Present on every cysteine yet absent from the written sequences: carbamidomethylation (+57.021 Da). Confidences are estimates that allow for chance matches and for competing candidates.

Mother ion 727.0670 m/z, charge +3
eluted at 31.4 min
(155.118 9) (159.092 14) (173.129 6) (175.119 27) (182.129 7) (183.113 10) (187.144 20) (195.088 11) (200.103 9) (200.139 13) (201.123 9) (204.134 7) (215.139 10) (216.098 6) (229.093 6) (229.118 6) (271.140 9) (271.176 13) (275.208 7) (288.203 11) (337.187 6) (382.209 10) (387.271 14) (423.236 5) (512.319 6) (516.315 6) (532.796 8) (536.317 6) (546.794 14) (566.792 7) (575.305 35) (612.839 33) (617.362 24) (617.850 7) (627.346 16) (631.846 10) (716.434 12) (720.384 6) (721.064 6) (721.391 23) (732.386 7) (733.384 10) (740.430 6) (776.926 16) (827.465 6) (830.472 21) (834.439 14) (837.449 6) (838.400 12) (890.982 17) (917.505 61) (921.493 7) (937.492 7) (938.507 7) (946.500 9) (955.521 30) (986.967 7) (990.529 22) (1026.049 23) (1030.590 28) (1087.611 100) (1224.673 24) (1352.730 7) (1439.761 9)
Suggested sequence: KAAQLDLSQHGLSNVTEVLR [99%]
Elemental formula: C93H159N29O31
Theoretical neutral mass: 2178.1757 Da
Explained intensity: 82%
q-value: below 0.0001
Measured neutral mass: 2178.179 Da
Residues whose order the peaks leave open: none
Fragment annotation: 1087.611 y10, 917.505 y8, 575.305 b11^2, 612.839 y11^2, 955.521 b9, 1030.590 y9, 175.119 y1, 617.362 y5, 1224.673 y11, 1026.049 y19^2, 721.391 p-NH3^3, 990.529 y18^2, 830.472 y7, 890.982 y16^2, 776.926 y14^2, 627.346 b6, 387.271 y3, 546.794 b10^2, 834.439 y15^2, 200.139 b2, 271.176 b3, 716.434 y6, 195.088 internal-HG, 288.203 y2, 183.113 b2-NH3, 631.846 b12^2, 382.209 b4-NH3, 200.103 internal-AQ, 946.500 b18^2, 271.140 internal-AAQ, 201.123 internal-LS, 1439.761 y13, 1352.730 y12, 182.129 b2-H2O, 566.792 b11-NH3^2, 732.386 b14^2, 720.384 y13^2, 229.118 internal-LD, 216.098 internal-SQ, 512.319 b5, 827.465 b8, 721.064 p-H2O^3, 173.129 internal-LS-CO, 740.430 b7, 516.315 y4

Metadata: Biological source: Aliivibrio salmonicida LFI1238. Experimental condition: strain: LFI1238; medium: minimal medium with 1% beta-chitin as sole carbon source; time: mid-exponential phase. Protease for the digest: trypsin. Acquisition details: instrument Q Exactive, fragmentation HCD.